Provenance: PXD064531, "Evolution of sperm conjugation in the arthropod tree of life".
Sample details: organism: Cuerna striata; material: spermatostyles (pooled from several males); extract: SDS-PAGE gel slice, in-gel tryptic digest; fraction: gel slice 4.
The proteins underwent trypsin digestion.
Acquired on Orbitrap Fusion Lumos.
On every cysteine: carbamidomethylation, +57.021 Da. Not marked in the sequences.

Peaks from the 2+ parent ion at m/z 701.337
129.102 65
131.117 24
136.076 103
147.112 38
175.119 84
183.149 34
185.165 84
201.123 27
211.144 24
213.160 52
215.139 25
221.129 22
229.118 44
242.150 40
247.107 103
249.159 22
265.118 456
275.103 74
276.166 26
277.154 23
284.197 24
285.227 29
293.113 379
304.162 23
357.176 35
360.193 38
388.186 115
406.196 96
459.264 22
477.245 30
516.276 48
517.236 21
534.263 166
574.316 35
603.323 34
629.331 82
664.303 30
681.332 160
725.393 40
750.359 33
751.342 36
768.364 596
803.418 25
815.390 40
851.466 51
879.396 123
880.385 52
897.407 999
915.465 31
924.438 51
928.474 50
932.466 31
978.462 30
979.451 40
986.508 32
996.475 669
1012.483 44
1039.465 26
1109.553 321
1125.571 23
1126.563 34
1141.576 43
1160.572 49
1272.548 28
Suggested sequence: EYLVESFGNSTR (0.99)
Modified residues: none
Formula: C61H92N16O22
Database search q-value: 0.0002
Protein match: Serine/threonine-protein phosphatase 2A activator (g.17393, A0A1B6EL82)
Protein positions: 134-145
Explained peaks: immonium Y (136.076), y1 (175.119), int(LV-CO) (185.165), int(VE-CO) (201.123), int(LV) (213.160), int(VE) (229.118), int(YL-CO) (249.159), a2 (265.118), b2-H2O (275.103), y2 (276.166), int(YL) (277.154), b2 (293.113), b3-H2O (388.186), b3 (406.196), y4 (477.245), y5-NH3 (517.236), y5 (534.263), y6-NH3 (664.303), y6 (681.332), y7-H2O (750.359), y7-NH3 (751.342), y7 (768.364), y8-H2O (879.396), y8-NH3 (880.385), y8 (897.407), y9-H2O (978.462), y9-NH3 (979.451), y9 (996.475), b9 (1039.465), y10 (1109.553)